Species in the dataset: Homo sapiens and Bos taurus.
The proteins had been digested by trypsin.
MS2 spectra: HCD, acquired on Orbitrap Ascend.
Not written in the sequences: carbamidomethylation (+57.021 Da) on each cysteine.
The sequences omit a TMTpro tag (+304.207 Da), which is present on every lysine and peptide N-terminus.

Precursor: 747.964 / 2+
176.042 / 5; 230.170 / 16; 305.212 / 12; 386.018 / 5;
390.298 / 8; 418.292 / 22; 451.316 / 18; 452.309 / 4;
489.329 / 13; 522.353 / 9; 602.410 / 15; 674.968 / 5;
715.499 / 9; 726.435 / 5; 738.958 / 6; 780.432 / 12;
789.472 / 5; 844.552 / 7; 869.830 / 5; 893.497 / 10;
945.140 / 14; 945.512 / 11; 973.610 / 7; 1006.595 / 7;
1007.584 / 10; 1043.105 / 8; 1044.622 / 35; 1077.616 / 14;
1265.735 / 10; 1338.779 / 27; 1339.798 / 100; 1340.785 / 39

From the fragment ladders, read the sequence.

The precursor m/z of 747.964 at charge 2+ translates to a neutral mass of 1493.913 Da.

y ions read from the C-terminal end; the starting point is water plus a proton (19.018):
y1 451.316: +432.298 = K(+304.21)
y2 522.353: +71.037 = A
y4 780.432: +258.079 = perhaps E + E
y6 1006.595: +226.163 = perhaps L/I + L/I
y7 1077.616: +71.021 = A
MH+ minus the last y ion: 417.30 = L/I with the terminal +304.21

b-ion ladder, read starting at the N-terminus, from a single proton (1.007):
b1 418.292: +417.285 = L/I with the terminal +304.21
b2 489.329: +71.037 = A
b3 602.410: +113.081 = L/I
b4 715.499: +113.089 = L/I
b5 844.552: +129.053 = E
b7 1044.622: +200.070 = a gap consistent with A + E
From the final b ion to the full peptide (MH+, water subtracted): 432.29 = K(+304.21)

Between the cleavages of b 844.552 and y 522.353, by the precursor mass: 129.02 = E

Matched to IALLEEAK, 1493.931 Da calc. Caveat: nothing in these steps tells L from I.

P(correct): 98%
Annotated peaks: 305.212 [intact tag] | 390.298 [a1+] | 418.292 [b1+] | 451.316 [y1+] | 489.329 [b2+] | 522.353 [y2+] | 602.410 [b3+] | 715.499 [b4+] | 738.958 [precursor-H2O++] | 780.432 [y4+] | 844.552 [b5+] | 1006.595 [y6+] | 1044.622 [b7+] | 1077.616 [y7+]